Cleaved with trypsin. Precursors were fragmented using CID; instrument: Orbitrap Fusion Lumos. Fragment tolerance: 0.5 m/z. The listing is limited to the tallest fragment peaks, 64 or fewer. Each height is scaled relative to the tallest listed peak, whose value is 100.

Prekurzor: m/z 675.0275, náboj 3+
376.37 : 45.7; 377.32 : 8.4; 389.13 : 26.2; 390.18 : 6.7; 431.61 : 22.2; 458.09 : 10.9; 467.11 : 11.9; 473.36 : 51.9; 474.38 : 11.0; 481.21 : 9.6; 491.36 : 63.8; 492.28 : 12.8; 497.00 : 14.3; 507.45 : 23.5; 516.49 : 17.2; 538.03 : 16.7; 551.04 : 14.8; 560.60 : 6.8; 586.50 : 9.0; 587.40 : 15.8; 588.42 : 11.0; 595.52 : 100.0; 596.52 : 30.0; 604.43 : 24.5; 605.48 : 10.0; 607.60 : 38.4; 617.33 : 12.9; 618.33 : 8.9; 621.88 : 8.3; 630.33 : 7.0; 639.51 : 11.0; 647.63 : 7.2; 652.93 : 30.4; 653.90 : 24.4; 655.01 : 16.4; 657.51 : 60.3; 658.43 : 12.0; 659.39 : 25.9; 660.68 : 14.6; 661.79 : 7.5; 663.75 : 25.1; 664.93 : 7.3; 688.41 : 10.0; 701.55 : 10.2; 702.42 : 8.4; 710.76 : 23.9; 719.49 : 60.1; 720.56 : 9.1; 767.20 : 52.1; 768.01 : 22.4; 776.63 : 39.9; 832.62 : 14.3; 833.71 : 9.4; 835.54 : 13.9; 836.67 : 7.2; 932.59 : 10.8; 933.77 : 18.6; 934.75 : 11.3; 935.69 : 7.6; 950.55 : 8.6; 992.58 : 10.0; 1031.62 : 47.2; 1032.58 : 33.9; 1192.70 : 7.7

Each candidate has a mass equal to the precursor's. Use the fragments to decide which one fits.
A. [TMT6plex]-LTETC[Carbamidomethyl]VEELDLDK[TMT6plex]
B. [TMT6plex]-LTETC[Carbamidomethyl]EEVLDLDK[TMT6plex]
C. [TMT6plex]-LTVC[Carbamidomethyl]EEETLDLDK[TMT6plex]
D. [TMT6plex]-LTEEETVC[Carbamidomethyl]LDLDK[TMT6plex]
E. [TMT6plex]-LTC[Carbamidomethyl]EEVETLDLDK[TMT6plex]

D, namely [TMT6plex]-LTEEETVC[Carbamidomethyl]LDLDK[TMT6plex]. Matched b and y ions: 8 for A, 6 for B, 9 for C, 13 for D and 8 for E.

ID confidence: 99%
Peak assignments: 376.37 [y1]; 491.36 [y2]; 604.43 [y3]; 719.49 [y4]; 832.62 [y5]; 992.58 [y6]; 497.00 [y6++]; 1192.70 [y8]; 932.59 [b6]; 467.11 [b6++]; 1031.62 [b7]; 516.49 [b7++]; 652.93 [b9++]; 767.20 [b11++]; 473.36 [y2-H2O]; 507.45 [b7-H2O++]; 587.40 [y3-NH3 or b8-H2O++]; 701.55 [b10-H2O++ or y4-H2O]; 377.32 [y1 13C]; 492.28 [y2 13C]; 605.48 [y3 13C]; 720.56 [y4 13C]; 833.71 [y5 13C]; 1032.58 [b7 13C]